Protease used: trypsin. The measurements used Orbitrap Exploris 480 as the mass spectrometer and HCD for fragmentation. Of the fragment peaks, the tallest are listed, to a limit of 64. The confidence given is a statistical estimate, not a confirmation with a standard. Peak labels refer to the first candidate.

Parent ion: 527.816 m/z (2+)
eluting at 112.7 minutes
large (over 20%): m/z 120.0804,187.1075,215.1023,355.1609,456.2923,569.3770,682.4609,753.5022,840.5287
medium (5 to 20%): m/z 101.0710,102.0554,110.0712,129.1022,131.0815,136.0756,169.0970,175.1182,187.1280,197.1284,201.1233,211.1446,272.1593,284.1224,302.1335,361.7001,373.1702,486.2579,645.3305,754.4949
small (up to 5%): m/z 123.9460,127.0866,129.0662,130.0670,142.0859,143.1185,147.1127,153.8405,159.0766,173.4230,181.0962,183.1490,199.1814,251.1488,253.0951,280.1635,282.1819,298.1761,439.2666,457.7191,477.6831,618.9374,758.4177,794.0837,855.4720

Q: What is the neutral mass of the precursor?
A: 1053.617 Da, where the mass equals 2 times (m/z − 1.00728).

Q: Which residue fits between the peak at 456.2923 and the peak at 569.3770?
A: The distance between the peaks is 113.0847, which fits the residue mass of leucine or isoleucine (L/I), 113.0841.

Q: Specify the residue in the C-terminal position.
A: R, that is, arginine.

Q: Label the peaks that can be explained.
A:
175.1182: y1
456.2923: y4
569.3770: y5
682.4609: y6
753.5022: y7
840.5287: y8
215.1023: b2
302.1335: b3
373.1702: b4
486.2579: b5
439.2666: y4-NH3
284.1224: b3-H2O
355.1609: b4-H2O
187.1075: a2
131.0815: SA-CO internal
159.0766: SA internal
169.0970: PA internal
183.1490: LP-CO internal
211.1446: LP internal
272.1593: SAL internal
282.1819: LPA internal

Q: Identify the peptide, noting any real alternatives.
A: DVSALLPALR
Estimated probability: 99%

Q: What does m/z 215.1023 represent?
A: m/z 215.1023 corresponds to b2, i.e. the first 2 residues (DV), charge 1+.

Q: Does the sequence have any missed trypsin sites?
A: Zero.